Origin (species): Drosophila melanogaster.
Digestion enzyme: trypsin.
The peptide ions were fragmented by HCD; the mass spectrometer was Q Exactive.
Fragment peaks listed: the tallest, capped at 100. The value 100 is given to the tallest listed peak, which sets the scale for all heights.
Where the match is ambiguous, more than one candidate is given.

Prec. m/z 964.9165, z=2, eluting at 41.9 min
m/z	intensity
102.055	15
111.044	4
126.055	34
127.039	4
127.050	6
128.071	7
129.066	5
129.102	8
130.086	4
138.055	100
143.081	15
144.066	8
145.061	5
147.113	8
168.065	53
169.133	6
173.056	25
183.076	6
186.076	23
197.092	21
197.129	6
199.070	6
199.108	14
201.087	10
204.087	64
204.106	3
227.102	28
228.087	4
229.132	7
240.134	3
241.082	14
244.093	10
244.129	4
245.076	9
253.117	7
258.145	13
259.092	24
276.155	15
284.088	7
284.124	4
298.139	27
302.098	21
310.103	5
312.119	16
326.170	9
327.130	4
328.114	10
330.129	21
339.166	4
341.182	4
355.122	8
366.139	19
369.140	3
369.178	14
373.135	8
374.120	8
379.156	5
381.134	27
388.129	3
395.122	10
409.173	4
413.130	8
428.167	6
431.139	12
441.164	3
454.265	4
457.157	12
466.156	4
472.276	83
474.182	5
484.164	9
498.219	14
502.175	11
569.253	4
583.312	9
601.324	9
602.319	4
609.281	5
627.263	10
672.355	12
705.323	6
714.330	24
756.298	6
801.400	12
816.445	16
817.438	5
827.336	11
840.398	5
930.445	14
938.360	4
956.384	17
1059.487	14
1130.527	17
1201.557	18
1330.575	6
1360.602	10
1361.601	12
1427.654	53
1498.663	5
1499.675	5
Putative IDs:
#1 GDEEAPEAAEEEAEPVEK - 99%
Modifications: none
Elemental formula: C79H121N19O37
Error: +0.7 ppm
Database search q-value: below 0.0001
Measured neutral mass: 1927.818 Da
Residues whose order the peaks leave open: G1-D2, P6-E7, P15-V16
Ion assignments: {"y1 +K": 147.113, "y2 +E": 276.155, "y4 +PV": 472.276, "y5 +E": 601.324, "y6 +A": 672.355, "y7 +E": 801.400, "y8 +E": 930.445, "y9 +E": 1059.487, "y10 +A": 1130.527, "y11 +A": 1201.557, "y13 +PE": 1427.654, "y13^2": 714.330, "b2 +GD": 173.056, "b3 +E": 302.098, "b4 +E": 431.139, "b5 +A": 502.175, "y1-H2O": 129.102, "y1-NH3": 130.086, "y2-H2O": 258.145, "y4-H2O": 454.265, "y5-H2O": 583.312, "y13-H2O^2": 705.323, "b3-H2O": 284.088, "b4-H2O": 413.130, "b5-H2O": 484.164, "a2": 145.061, "a5": 474.182, "internal EAP": 298.139, "internal EEA-H2O": 312.119, "internal EPV": 326.170, "internal EEA": 330.129, "internal APEA": 369.178, "internal DEE": 374.120, "internal PEAAE": 498.219, "internal PEAAEE": 627.263, "E immonium": 102.055}